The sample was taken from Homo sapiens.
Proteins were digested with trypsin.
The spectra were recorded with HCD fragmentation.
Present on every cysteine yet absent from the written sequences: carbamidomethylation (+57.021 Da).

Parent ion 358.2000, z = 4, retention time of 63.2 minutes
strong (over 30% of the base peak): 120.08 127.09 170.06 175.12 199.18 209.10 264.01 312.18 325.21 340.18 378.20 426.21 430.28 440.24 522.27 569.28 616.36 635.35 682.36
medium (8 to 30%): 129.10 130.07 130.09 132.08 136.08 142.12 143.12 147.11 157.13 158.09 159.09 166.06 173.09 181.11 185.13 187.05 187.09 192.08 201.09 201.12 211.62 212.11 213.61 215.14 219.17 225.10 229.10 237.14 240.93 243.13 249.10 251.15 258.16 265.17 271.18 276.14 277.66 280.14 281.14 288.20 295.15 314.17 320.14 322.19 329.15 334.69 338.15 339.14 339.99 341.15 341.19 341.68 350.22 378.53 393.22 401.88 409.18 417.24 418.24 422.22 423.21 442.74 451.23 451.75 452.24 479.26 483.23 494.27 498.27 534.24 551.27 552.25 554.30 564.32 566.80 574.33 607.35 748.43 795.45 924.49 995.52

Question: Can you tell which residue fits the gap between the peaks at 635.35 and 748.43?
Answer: Observed difference: 113.08. Matching residue: leucine or isoleucine (L/I). Residue mass: 113.08.

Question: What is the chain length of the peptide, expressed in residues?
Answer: The peptide is 12 residues long.

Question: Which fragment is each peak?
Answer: 175.12 -> y1, 312.18 -> y2, 440.24 -> y3, 569.28 -> y4, 682.36 -> y5, 341.68 -> y5 2+, 795.45 -> y6, 924.49 -> y7, 995.52 -> y8, 498.27 -> y8 2+, 566.80 -> y9 2+, 401.88 -> y10 3+, 635.35 -> b6, 748.43 -> b7, 158.09 -> y1-NH3, 295.15 -> y2-NH3, 422.22 -> y3-H2O, 423.21 -> y3-NH3, 212.11 -> y3-NH3 2+, 551.27 -> y4-H2O, 552.25 -> y4-NH3, 276.14 -> y4-H2O 2+, 199.18 -> a2, 607.35 -> a6, 280.14 -> int(AHA), 314.17 -> int(AQ[Deamidated]L), 322.19 -> int(IAH), 338.15 -> int(HAQ[Deamidated]), 393.22 -> int(IAHA), 409.18 -> int(AHAQ[Deamidated]), 451.23 -> int(HAQ[Deamidated]L)

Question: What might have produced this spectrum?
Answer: IIAHAQ[Deamidated]LLEQHR - very high, 99%

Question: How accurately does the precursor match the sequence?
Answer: m/z (calc) = 358.2032; error = -9.0 ppm.

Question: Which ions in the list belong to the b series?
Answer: b6 and b7.

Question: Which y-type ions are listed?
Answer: y1, y2, y3, y4, y5, y6, y7, y8, y9 and y10.

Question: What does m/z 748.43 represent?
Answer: The m/z 748.43 peak is b7, meaning the first 7 residues (IIAHAQL), charge 1+.